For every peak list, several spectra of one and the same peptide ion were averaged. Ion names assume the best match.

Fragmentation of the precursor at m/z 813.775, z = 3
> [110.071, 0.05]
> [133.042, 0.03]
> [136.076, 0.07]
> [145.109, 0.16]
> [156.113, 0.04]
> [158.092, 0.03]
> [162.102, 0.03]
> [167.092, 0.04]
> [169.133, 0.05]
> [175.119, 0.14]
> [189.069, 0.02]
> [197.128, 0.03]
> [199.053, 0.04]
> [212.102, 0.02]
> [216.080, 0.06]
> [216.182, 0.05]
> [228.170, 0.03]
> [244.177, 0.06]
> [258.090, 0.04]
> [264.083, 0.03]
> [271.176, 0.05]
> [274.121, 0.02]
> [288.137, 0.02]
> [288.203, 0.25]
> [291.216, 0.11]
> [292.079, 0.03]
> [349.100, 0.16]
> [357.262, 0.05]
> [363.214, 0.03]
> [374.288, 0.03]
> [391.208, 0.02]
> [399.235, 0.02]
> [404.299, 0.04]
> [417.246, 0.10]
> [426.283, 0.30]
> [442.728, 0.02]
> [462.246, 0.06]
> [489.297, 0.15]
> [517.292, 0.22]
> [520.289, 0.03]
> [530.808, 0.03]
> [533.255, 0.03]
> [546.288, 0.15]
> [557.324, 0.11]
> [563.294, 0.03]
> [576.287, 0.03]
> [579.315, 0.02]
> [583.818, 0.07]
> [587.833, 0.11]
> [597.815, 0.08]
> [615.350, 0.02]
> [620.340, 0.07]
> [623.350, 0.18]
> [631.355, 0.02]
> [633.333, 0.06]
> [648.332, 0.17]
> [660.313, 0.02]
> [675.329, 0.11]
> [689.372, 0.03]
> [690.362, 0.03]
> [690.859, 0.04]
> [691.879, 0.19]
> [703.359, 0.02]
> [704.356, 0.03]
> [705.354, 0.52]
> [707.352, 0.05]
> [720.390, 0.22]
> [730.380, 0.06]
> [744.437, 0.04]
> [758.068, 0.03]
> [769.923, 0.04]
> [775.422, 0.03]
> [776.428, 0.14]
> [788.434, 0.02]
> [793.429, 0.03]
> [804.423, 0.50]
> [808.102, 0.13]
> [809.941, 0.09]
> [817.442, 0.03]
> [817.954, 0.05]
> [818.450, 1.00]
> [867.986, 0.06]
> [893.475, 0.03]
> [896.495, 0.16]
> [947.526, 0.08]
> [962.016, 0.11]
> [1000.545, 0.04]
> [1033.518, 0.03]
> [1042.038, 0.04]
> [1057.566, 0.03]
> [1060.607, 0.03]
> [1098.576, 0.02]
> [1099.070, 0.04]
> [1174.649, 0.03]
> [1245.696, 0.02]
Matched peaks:
mz,ion
175.12,y1
288.20,y2
417.25,y3
546.29,y4
675.33,y5
947.53,y6
1060.61,y7
530.81,y7++
1174.65,y8
587.83,y8++
1245.70,y9
623.35,y9++
691.88,y10++
720.39,y11++
769.92,y12++
818.45,y13++
867.99,y14++
896.50,y15++
962.02,y16++
1042.04,y17++
1098.58,y18++
244.18,b1
357.26,b2
517.29,b3
648.33,b4
705.35,b5
804.42,b6
1000.55,b8
1057.57,b9
597.82,b10++
633.33,b11++
690.36,b12++
158.09,y1-NH3
271.18,y2-NH3
399.24,y3-H2O
579.32,y8-NH3++
809.94,y13-NH3++
1033.52,y17-NH3++
216.18,a1
489.30,a3
620.34,a4
776.43,a6
808.10,prec-NH3+++
169.13,VP-CO internal
189.07,MG internal
197.13,VP internal
264.08,C(+57.02)M-CO internal
274.12,LC(+57.02) internal
288.14,MGV internal
292.08,C(+57.02)M internal
349.10,C(+57.02)MG internal
391.21,PVGH internal
462.25,PVGHA internal
576.29,PVGHAN internal
110.07,imm. H
133.04,imm. C(cam)
145.11,tag ion
690.86,b12++ M+1
1099.07,y18++ M+1
Peptide call: (+144.10)-VLC(+57.02)MGVPVGHANLK(+144.10)EEELR (almost certain, 99%)
Calculated monoisotopic mass: 2438.3018 Da
Explained intensity: 79%
Stretches of unproven order: none

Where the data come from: Source organism: Plasmodium falciparum. The fragments were produced by HCD.